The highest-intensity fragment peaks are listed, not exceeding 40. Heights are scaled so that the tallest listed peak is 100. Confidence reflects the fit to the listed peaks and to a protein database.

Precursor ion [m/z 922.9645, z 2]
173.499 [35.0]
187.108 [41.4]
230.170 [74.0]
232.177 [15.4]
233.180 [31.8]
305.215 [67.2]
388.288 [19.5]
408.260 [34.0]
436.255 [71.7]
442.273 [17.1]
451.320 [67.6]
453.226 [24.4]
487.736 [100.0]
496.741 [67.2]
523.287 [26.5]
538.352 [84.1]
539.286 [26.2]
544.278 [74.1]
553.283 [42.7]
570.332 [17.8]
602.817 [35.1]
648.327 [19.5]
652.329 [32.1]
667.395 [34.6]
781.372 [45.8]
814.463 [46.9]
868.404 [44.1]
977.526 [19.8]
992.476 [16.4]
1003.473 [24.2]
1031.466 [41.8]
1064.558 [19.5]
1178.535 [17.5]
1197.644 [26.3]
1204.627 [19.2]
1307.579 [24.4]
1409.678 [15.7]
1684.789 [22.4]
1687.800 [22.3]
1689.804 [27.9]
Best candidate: (tmtpro)-MSEESYFESK(tmtpro)
Reliability: very high, 99%
Not ruled out: none close
Modifications: a TMTpro tag on the N-terminus and a TMTpro tag on K10
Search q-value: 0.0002
Organism: Rattus norvegicus
Neutral mass: 1843.914 Da
Interpreted peaks: y1 (451.320), y2 (538.352), y3 (667.395), y4 (814.463), y5 (977.526), y6 (1064.558), y9 (1409.678), b1 (436.255), b2 (523.287), b3 (652.329), b4 (781.372), b5 (868.404), b6 (1031.466), b7 (1178.535), b8 (1307.579), a1 (408.260), a6 (1003.473), whole tag (305.215)

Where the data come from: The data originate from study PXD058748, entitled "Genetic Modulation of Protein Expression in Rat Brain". Sampled organism(s): Rattus norvegicus. Experimental condition: material: whole brain. The digesting enzyme was trypsin. The mass spectrometer used was Orbitrap Fusion, with HCD as the fragmentation method.